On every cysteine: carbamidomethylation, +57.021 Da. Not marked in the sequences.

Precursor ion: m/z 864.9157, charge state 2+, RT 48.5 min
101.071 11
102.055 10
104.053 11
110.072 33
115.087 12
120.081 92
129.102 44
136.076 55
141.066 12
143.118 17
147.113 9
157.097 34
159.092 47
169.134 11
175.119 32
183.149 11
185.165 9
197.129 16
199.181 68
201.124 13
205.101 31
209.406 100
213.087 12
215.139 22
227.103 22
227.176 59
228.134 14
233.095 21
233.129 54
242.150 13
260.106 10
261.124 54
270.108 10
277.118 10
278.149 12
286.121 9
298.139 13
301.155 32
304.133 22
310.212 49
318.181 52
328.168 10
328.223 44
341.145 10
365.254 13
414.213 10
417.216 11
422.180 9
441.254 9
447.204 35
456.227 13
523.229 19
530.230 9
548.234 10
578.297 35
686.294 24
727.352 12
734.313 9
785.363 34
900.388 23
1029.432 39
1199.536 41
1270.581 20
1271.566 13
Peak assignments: 175.119 = y1 +R, 422.180 = y3 +CS, 523.229 = y4 +T, 686.294 = y5 +Y, 785.363 = y6 +V, 900.388 = y7 +D, 1029.432 = y8 +E, 1199.536 = y10 +GI, 1270.581 = y11 +A, 227.176 = b2 +LL, 328.223 = b3 +T, 310.212 = b3-H2O, 441.254 = b4-H2O, 199.181 = a2, 242.150 = int AGI, 260.106 = int MAG, 286.121 = int TMA-H2O, 304.133 = int TMA, 417.216 = int LTMA, 102.055 = imm(E), 104.053 = imm(M), 136.076 = imm(Y)
First choice: LLTMAGIEDVYTCSR - 0.99
Chemical formula: C73H121N19O25S2
Error: -3.1 ppm
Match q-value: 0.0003
Order not shown by the fragments: G6-I7, C13-S14

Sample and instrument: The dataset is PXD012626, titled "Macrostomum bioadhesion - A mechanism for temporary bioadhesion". Sampled organism(s): Macrostomum lignano. Recorded for this sample: strain: DV1. Proteolysis: trypsin. MS instrument: Q Exactive | fragmentation: HCD.